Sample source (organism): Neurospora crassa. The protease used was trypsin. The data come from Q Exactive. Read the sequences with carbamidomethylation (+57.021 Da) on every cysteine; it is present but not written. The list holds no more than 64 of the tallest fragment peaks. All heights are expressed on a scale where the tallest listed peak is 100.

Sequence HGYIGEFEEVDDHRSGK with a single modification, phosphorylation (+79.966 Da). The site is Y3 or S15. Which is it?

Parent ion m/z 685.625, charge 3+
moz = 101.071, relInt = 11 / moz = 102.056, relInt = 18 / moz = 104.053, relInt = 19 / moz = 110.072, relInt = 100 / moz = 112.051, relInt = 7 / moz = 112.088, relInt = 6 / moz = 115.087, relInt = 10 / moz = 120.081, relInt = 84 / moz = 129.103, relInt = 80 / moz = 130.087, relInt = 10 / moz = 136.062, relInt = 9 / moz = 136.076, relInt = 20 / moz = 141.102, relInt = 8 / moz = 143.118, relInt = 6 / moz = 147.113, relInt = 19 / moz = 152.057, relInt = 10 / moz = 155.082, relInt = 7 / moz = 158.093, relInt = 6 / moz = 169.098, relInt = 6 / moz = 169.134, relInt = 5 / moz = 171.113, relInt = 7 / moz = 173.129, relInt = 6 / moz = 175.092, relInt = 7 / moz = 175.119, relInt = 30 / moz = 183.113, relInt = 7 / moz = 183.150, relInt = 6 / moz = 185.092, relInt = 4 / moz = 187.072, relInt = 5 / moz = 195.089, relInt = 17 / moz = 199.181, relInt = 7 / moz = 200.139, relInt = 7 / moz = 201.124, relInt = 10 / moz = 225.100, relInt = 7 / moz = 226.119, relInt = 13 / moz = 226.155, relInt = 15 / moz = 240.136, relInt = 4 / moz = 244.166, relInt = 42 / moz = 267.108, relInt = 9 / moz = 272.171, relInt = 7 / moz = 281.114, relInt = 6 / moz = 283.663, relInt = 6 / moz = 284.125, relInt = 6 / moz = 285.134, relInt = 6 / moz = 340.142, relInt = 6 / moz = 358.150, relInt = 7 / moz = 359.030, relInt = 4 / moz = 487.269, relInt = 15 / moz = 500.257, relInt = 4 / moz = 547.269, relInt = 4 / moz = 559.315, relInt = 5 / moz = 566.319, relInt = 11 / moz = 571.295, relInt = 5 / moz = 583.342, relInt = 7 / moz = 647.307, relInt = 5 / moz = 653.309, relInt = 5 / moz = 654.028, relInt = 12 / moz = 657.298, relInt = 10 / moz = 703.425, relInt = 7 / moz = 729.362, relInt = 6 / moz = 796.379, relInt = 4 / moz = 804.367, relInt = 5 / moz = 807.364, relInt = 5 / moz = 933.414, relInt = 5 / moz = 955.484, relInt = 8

The position is S15, as in HGYIGEFEEVDDHRS[Phospho]GK. For b3 at 358.150, b6 at 657.298 and b7 at 804.367, S15 gives a match and placement on Y3 gives none.

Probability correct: 0.99
Peak labels: E immonium = 102.056, H immonium = 110.072, R-NH3 immonium = 112.088, F immonium = 120.081, y1-H2O = 129.103, y1-NH3 = 130.087, Y immonium = 136.076, y1 = 147.113, b2 = 195.089, y5-H3PO4++ = 283.663, b3-H2O = 340.142, b3 = 358.150, y5-H3PO4 = 566.319, b6 = 657.298, y7-H3PO4 = 796.379, b7 = 804.367, b8 = 933.414